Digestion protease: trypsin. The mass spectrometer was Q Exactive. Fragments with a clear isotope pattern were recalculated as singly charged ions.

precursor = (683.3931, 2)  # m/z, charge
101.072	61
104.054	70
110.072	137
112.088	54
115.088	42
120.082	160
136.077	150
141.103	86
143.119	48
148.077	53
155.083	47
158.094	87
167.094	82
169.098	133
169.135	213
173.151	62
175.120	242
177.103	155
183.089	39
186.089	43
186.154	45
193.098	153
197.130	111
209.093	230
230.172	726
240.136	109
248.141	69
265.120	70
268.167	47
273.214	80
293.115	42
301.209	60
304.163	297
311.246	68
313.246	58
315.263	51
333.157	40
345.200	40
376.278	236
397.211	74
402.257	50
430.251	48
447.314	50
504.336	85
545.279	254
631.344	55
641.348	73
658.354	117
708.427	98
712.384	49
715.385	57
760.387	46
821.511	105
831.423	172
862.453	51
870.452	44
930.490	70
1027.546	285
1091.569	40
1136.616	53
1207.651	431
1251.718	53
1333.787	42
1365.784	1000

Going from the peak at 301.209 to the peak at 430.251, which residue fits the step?
Gap 129.042: glutamate (E), residue mass 129.043.

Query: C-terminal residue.
Lysine, i.e. K.

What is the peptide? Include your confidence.
(+229.16)-AEDLGFGAK(+229.16)
Confidence: high

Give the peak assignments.
120.082 -> immonium F, 230.172 -> whole tag, 273.214 -> a1, 301.209 -> b1, 376.278 -> y1, 402.257 -> a2, 430.251 -> b2, 447.314 -> y2, 504.336 -> y3, 545.279 -> b3, 708.427 -> y5, 715.385 -> b5, 821.511 -> y6, 862.453 -> b6, 1365.784 -> parent

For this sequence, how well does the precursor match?
Since the calculated m/z is 683.3926, the error works out to +0.8 ppm.

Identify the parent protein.
H-NS histone family protein (H16_B0227, Q0K4P6), residues 44 to 52.

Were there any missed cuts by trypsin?
There are none.

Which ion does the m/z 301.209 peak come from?
At m/z 301.209: b1, corresponding to the first residue (A), charge 1+.